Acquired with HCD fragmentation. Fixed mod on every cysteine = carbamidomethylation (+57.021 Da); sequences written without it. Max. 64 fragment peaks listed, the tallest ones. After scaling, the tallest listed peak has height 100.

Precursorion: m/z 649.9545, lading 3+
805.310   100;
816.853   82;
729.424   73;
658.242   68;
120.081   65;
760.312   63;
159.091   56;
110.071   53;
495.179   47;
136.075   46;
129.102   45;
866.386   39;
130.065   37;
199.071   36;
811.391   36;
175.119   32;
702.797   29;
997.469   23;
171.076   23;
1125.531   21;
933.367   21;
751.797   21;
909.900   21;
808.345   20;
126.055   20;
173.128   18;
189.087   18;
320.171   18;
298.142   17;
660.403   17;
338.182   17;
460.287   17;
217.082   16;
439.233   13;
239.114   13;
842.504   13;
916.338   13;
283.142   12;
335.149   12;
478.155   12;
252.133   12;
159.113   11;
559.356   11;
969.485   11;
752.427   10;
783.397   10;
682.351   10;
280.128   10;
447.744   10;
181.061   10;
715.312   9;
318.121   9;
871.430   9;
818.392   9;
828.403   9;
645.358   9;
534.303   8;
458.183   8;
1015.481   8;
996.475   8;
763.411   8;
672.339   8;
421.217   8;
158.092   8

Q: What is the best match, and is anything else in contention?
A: ESVLDREWQFYCCR
Conf.: 99%

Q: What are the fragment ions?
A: 175.119 is y1, 335.149 is y2, 495.179 is y3, 658.242 is y4, 805.310 is y5, 933.367 is y6, 702.797 is y9++, 760.312 is y10++, 816.853 is y11++, 866.386 is y12++, 909.900 is y13++, 217.082 is b2, 1015.481 is b8, 158.092 is y1-NH3, 318.121 is y2-NH3, 478.155 is y3-NH3, 916.338 is y6-NH3, 751.797 is y10-NH3++, 808.345 is y11-NH3++, 199.071 is b2-H2O, 298.142 is b3-H2O, 682.351 is b6-H2O, 811.391 is b7-H2O, 997.469 is b8-H2O, 1125.531 is b9-H2O, 189.087 is a2, 120.081 is imm. F, 136.075 is imm. Y, 159.091 is imm. W

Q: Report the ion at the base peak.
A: The peak at m/z 805.310 is assigned to y5, which represents the last 5 residues (FYCCR), charge 1+.